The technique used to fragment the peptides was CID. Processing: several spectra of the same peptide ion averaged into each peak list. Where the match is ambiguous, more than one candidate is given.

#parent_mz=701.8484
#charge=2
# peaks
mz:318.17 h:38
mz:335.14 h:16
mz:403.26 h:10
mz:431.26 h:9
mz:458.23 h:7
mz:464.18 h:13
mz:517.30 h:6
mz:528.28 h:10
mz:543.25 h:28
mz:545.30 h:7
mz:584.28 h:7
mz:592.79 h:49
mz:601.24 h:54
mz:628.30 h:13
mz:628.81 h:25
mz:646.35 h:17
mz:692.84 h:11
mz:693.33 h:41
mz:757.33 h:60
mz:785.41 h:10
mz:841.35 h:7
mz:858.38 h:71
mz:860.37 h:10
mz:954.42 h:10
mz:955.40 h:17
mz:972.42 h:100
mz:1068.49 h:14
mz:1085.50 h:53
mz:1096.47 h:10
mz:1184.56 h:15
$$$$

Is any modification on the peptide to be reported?
Yes. To report: carbamidomethylation on C11.

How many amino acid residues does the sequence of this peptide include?
It contains 12 residues.

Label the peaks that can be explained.
318.17 (b3+), 335.14 (y2+), 403.26 (a4+), 431.26 (b4+), 464.18 (y3+), 517.30 (a5+), 528.28 (b5-NH3+), 543.25 (y9++), 545.30 (b5+), 584.28 (y10-NH3++), 592.79 (y10++), 601.24 (y4+), 628.30 (y11++), 646.35 (b6+), 692.84 (p-H2O++), 693.33 (p-NH3++), 757.33 (y6+), 785.41 (b8-NH3+), 841.35 (y7-NH3+), 858.38 (y7+), 954.42 (y8-H2O+), 955.40 (y8-NH3+), 972.42 (y8+), 1068.49 (y9-NH3+), 1085.50 (y9+), 1184.56 (y10+)

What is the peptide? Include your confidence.
FAVLNTGVHEC(cam)R
Chance of being right: 0.99
Next best: none in contention

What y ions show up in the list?
y2, y3, y4, y6, y7, y8, y9, y10 and y11.